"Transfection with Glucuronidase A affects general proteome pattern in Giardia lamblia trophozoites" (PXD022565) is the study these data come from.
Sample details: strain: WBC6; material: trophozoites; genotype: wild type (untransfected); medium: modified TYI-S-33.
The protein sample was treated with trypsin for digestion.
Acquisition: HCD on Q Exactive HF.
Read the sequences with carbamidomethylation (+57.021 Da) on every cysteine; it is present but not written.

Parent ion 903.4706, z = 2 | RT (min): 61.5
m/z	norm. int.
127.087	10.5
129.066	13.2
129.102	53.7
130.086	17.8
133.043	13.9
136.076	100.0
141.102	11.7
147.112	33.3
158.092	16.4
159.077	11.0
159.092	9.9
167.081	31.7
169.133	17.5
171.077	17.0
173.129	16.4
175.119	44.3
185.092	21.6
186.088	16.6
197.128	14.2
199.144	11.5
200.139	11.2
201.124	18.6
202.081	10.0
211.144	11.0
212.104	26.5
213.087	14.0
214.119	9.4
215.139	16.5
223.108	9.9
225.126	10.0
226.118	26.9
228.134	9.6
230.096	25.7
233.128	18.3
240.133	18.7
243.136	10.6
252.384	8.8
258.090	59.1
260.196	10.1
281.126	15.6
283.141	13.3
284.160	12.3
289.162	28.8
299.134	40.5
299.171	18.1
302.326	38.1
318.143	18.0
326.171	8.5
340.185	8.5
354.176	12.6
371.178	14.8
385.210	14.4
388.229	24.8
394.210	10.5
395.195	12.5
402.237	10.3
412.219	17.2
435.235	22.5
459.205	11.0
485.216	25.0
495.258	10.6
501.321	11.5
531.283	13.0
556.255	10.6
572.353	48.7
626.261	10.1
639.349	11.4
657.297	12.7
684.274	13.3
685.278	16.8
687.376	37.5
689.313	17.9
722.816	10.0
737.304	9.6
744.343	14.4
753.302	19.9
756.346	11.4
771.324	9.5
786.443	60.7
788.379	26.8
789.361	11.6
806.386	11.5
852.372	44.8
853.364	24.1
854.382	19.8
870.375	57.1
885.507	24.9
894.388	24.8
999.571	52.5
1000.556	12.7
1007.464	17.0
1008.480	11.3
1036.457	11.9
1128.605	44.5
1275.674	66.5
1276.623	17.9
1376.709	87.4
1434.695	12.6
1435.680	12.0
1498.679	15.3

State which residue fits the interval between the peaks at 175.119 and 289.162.
The two peaks differ by 114.043; this matches asparagine (N), residue mass 114.043.

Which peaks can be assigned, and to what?
175.119 = y1+; 289.162 = y2+; 388.229 = y3+; 501.321 = y4+; 572.353 = y5+; 687.376 = y6+; 786.443 = y7+; 885.507 = y8+; 999.571 = y9+; 1128.605 = y10+; 1275.674 = y11+; 1376.709 = y12+; 129.066 = b2+; 531.283 = b6+; 158.092 = y1-NH3+; 212.104 = b3-H2O+; 299.134 = b4-H2O+; 412.219 = b5-H2O+; 385.210 = int VVDA

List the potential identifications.
GATSLTFENVVDALVNR (confidence 0.99)

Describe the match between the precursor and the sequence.
Referenced to the computed m/z of 903.4732, the error is -2.9 ppm.

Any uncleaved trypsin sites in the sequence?
Count: 0.

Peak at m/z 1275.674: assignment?
Ion y11+ is the peak at m/z 1275.674: the last 11 residues (FENVVDALVNR), charge 1+.